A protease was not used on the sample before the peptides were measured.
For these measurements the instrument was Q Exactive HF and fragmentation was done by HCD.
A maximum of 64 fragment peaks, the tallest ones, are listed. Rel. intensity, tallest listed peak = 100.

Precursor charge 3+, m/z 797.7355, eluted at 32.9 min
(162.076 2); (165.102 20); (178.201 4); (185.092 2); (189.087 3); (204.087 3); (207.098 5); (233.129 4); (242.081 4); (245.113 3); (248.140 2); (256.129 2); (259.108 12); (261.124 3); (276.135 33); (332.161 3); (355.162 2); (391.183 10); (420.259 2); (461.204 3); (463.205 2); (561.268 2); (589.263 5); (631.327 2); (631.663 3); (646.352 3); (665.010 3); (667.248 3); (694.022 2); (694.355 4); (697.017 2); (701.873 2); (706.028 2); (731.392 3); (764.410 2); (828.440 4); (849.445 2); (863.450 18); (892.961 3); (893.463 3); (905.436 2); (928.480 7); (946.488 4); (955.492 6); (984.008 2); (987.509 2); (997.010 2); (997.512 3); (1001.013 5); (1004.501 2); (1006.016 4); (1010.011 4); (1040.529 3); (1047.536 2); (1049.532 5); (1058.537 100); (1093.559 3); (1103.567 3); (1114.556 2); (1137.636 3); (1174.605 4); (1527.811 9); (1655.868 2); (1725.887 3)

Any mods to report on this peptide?
Modifications to report: none.

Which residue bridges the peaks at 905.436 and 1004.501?
The difference is 99.065, which corresponds to valine (V), residue mass 99.068.

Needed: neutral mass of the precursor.
The value is 2390.185 Da, the product of (m/z − 1.00728) and 3.

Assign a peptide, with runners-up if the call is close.
1. FQPYAEGAPQKAVVRETGAPSTS [firm]

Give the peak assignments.
| m/z | ion |
|---|---|
| 185.092 | int. PS |
| 189.087 | y2-H2O |
| 207.098 | y2 |
| 233.129 | int. PY-CO |
| 248.140 | a2 |
| 256.129 | int. APS |
| 259.108 | b2-NH3 |
| 261.124 | int. PY |
| 276.135 | b2 |
| 332.161 | int. PYA |
| 355.162 | int. EGAP |
| 391.183 | y4 |
| 461.204 | int. PYAE |
| 589.263 | int. PYAEGA |
| 694.355 | b13^2+ |
| 706.028 | y21^3+ |
| 764.410 | y15^2+ |
| 828.440 | y17^2+ |
| 892.961 | y18^2+ |
| 893.463 | y18^2+ 13C |
| 905.436 | y9 |
| 928.480 | y19^2+ |
| 1001.013 | b19^2+ |
| 1004.501 | y10 |
| 1010.011 | y20^2+ |
| 1040.529 | b20-H2O^2+ |
| 1049.532 | b20^2+ |
| 1058.537 | y21^2+ |
| 1103.567 | y11 |
| 1174.605 | y12 |
| 1527.811 | y15 |
| 1655.868 | y17 |